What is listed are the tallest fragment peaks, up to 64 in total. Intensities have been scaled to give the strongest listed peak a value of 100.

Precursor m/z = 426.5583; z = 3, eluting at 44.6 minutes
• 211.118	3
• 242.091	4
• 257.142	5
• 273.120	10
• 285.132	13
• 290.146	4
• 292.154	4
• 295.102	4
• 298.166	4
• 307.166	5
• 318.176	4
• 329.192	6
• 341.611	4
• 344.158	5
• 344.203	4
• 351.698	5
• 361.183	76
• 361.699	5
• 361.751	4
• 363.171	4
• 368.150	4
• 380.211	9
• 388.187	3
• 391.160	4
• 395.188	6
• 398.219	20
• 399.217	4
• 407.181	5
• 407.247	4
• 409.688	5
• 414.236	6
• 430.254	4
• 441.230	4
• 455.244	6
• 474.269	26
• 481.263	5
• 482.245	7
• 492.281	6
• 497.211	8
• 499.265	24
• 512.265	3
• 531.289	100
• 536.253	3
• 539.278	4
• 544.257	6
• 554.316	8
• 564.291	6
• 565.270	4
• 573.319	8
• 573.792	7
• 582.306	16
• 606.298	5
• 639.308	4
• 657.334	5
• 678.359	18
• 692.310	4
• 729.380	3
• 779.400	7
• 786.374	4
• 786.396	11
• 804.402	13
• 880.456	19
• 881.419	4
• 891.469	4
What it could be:
* IFHTTFGLADR, more likely than not, 65%
* LFHTTFGLADR, less likely, 30%
Marked peaks for the leading candidate: y5-H2O++ = 257.142 | y2-NH3 = 273.120 | y2 = 290.146 | y3-NH3 = 344.158 | y3 = 361.183 | b3-H2O = 380.211 | b3 = 398.219 | y4 = 474.269 | b4-H2O = 481.263 | b4 = 499.265 | y5 = 531.289 | y10-H2O++ = 573.792 | b5-H2O = 582.306 | y6 = 678.359 | b6-H2O = 729.380 | y7 = 779.400 | b7-H2O = 786.396 | b7 = 804.402 | y8 = 880.456

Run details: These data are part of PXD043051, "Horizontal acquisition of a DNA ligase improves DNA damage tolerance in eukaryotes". The sample originates from Adineta vaga. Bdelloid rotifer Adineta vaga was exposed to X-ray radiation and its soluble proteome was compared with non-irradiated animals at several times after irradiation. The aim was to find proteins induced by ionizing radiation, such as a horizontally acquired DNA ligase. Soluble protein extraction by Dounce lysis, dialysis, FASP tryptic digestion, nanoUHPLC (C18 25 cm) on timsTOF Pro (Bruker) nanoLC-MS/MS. Recorded for this sample: material: whole animal soluble protein extract. Cleaved with trypsin. Recorded on timsTOF Pro.